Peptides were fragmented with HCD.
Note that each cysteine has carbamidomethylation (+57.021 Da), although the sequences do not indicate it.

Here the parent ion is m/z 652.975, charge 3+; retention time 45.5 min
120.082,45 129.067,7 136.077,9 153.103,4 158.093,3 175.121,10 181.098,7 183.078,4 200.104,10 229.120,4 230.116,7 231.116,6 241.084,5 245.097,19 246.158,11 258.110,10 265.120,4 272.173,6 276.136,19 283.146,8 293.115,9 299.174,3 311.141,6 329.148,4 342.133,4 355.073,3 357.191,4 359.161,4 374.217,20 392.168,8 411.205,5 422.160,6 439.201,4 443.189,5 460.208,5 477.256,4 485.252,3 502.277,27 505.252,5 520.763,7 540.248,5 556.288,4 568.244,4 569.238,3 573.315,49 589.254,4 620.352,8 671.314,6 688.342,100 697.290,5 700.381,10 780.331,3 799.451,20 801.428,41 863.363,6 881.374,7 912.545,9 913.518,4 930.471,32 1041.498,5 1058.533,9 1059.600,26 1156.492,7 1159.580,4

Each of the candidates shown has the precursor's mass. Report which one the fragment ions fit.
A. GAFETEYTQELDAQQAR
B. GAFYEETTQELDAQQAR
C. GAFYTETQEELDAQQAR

The answer is B. Matched b and y ions: 13 for A, 16 for B and 13 for C.

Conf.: confident, 99%
What each peak is: 175.121 is y1 | 246.158 is y2 | 374.217 is y3 | 502.277 is y4 | 573.315 is y5 | 688.342 is y6 | 801.428 is y7 | 930.471 is y8 | 1058.533 is y9 | 1159.580 is y10 | 129.067 is b2 | 276.136 is b3 | 439.201 is b4 | 568.244 is b5 | 697.290 is b6 | 1156.492 is b10 | 158.093 is y1-17 | 357.191 is y3-17 | 485.252 is y4-17 | 556.288 is y5-17 | 671.314 is y6-17 | 1041.498 is y9-17 | 520.763 is y9-18^2 | 780.331 is b7-18 | 881.374 is b8-18 | 411.205 is a4 | 540.248 is a5 | 200.104 is internal-AQ | 229.120 is internal-LD | 230.116 is internal-TQ | 258.110 is internal-QE | 265.120 is internal-YE-28 | 283.146 is internal-FY-28 | 293.115 is internal-YE | 311.141 is internal-FY | 359.161 is internal-TQE | 422.160 is internal-YEE | 443.189 is internal-DAQQ | 460.208 is internal-ETTQ | 120.082 is immonium F | 136.077 is immonium Y